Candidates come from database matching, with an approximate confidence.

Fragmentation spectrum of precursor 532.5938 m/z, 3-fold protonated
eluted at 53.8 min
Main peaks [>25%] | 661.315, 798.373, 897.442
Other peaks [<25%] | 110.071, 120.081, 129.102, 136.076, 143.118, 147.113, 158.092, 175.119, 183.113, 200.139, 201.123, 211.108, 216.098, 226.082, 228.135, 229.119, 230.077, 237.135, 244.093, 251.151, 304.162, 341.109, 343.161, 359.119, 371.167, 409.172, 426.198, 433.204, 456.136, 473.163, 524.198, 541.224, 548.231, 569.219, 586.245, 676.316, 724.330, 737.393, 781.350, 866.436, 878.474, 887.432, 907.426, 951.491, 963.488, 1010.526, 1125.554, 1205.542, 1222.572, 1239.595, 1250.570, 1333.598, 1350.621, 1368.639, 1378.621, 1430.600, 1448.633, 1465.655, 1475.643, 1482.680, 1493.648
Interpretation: LNENDIVHLDEER (near certain, 99%)
PTMs: none
Calculated monoisotopic mass: 1594.7587 Da
Mass error: +0.5 ppm
Bond coverage: 12 of 12
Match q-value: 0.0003
Residues whose order the peaks leave open: none
Peak annotations: y6 (798.373) | y7 (897.442) | y5 (661.315) | y10 (1239.595) | y9 (1125.554) | y12-NH3 (1465.655) | y8 (1010.526) | y12 (1482.680) | y4 (548.231) | y11 (1368.639) | imm H (110.071) | y11-H2O (1350.621) | y3 (433.204) | y2 (304.162) | y1 (175.119) | b2 (228.135) | internal NEND (473.163) | b2-NH3 (211.108) | internal END (359.119) | internal NE (244.093) | internal END-H2O (341.109) | internal NE-H2O (226.082) | internal NDI (343.161) | internal DI-CO (201.123) | internal NE-CO (216.098) | internal ND (230.077) | y1-NH3 (158.092) | y6-NH3 (781.350) | y10-NH3 (1222.572) | a2 (200.139) | y11-NH3++ (676.316) | b5 (586.245) | b5-NH3 (569.219) | internal VH (237.135) | internal DI (229.119) | internal HL (251.151)

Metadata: Protease for the digest: trypsin. Spectrometer: Orbitrap Exploris 480.